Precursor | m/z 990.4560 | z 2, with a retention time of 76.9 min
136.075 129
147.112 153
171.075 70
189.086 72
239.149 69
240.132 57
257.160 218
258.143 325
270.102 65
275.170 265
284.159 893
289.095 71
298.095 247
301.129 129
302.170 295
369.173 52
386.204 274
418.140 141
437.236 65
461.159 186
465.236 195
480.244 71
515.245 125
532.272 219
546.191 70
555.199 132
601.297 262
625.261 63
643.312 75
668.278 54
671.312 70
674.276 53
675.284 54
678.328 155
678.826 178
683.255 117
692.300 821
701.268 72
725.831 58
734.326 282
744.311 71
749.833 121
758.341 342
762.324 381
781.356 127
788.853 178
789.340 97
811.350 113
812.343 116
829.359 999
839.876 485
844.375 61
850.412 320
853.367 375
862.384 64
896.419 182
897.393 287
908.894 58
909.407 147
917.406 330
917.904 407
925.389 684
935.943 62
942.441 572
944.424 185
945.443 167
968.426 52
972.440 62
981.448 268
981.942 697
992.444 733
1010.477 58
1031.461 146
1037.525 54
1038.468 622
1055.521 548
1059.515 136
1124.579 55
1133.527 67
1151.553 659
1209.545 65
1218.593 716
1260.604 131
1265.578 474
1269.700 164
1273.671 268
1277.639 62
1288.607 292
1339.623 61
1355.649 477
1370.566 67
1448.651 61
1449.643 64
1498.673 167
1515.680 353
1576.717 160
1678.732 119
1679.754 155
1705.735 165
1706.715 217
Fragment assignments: 147.112 y1 +K, 275.170 y2 +Q, 532.272 y4 +QE, 692.300 y5 +C[Carbamidomethyl], 829.359 y6 +H, 942.441 y7 +L, 1055.521 y8 +L, 1218.593 y9 +Y, 1355.649 y10 +H, 678.328 y10(2+), 1515.680 y11 +C[Carbamidomethyl], 758.341 y11(2+), 1678.732 y12 +Y, 839.876 y12(2+), 896.419 y13(2+) +L, 189.086 b2 +ST, 302.170 b3 +L, 465.236 b4 +Y, 625.261 b5 +C[Carbamidomethyl], 762.324 b6 +H, 925.389 b7 +Y, 1038.468 b8 +L, 1151.553 b9 +L, 1288.607 b10 +H, 1448.651 b11 +C[Carbamidomethyl], 1576.717 b12 +Q, 788.853 b12(2+), 1705.735 b13 +E, 853.367 b13(2+), 917.406 b14(2+) +Q, 257.160 y2-H2O, 258.143 y2-NH3, 386.204 y3-H2O, 515.245 y4-NH3, 675.284 y5-NH3, 811.350 y6-H2O, 812.343 y6-NH3, 1037.525 y8-H2O, 1498.673 y11-NH3, 749.833 y11-NH3(2+), 171.075 b2-H2O, 284.159 b3-H2O, 744.311 b6-H2O, 1133.527 b9-H2O, 844.375 b13-H2O(2+), 908.894 b14-NH3(2+), 437.236 a4, 734.326 a6, 897.393 a7, 1010.477 a8, 981.448 p-H2O(2+), 981.942 p-NH3(2+), 270.102 int. C[Carbamidomethyl]H-CO, 289.095 int. C[Carbamidomethyl]Q, 298.095 int. C[Carbamidomethyl]H, 301.129 int. HY, 418.140 int. C[Carbamidomethyl]QE, 461.159 int. YC[Carbamidomethyl]H, 555.199 int. HC[Carbamidomethyl]QE, 136.075 Y immonium, 678.826 y10(2+) 13C, 917.904 b14(2+) 13C, 1449.643 b11 13C
Candidates, best first:
#1 STLYC[Carbamidomethyl]HYLLHC[Carbamidomethyl]QEQK, 99%
Mods: carbamidomethylation on C5 and carbamidomethylation on C11; Molecular formula: C86H130N24O26S2; Theoretical neutral mass: 1978.9030 Da; Precursor error: -2.8 ppm

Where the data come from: The sample was obtained from Homo sapiens. Sample conditions: strain: K562; treatment: none (nuclear proteome); extract: nuclear extract, FASP digest; method: label-free, SAX fractionation; fraction: SAX pH 8. Proteins were subjected to digestion with trypsin. Fragmentation = HCD.